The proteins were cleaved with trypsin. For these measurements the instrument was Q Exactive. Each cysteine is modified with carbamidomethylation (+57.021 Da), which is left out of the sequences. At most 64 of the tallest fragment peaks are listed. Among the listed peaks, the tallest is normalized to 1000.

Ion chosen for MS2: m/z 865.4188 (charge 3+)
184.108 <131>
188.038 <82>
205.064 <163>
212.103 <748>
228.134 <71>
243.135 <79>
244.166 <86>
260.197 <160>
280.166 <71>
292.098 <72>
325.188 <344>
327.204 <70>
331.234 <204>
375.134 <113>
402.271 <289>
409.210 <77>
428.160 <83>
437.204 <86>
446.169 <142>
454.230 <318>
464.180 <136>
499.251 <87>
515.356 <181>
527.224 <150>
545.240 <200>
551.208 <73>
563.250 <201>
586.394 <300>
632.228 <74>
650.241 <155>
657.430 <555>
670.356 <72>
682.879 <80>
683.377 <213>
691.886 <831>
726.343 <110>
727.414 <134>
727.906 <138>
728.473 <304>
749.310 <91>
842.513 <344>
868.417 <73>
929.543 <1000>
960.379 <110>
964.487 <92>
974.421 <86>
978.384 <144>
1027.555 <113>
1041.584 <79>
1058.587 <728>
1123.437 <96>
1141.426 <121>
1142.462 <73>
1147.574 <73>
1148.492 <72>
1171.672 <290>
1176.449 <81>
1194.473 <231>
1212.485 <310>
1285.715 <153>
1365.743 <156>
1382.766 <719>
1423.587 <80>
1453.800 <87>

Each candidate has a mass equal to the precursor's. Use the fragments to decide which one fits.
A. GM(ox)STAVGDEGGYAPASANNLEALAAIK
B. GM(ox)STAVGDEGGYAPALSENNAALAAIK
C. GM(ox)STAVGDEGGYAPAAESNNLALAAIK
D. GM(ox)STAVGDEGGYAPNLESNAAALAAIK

Final answer: D, GM(ox)STAVGDEGGYAPNLESNAAALAAIK.

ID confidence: firm
Peaks accounted for: y2 260.197, y3 331.234, y4 402.271, y5 515.356, y6 586.394, y7 657.430, y8 728.473, y9 842.513, y10 929.543, y11 1058.587, y12 1171.672, y13 1285.715, y14 1382.766, y14++ 691.886, y15 1453.800, b2 205.064, b3 292.098, b5 464.180, b6 563.250, b11 978.384, b13 1212.485, b15 1423.587, y14-NH3 1365.743, y14-H2O++ 682.879, y14-NH3++ 683.377, b4-H2O 375.134, b5-H2O 446.169, b6-CH4SO 499.251, b6-H2O 545.240, b11-H2O 960.379, b12-H2O 1123.437, b13-CH4SO 1148.492, b13-H2O 1194.473, internal PN-CO 184.108, internal PN 212.103, internal NL 228.134, internal LE 243.135, internal PNL 325.188, internal AAAL 327.204, internal PNLE 454.230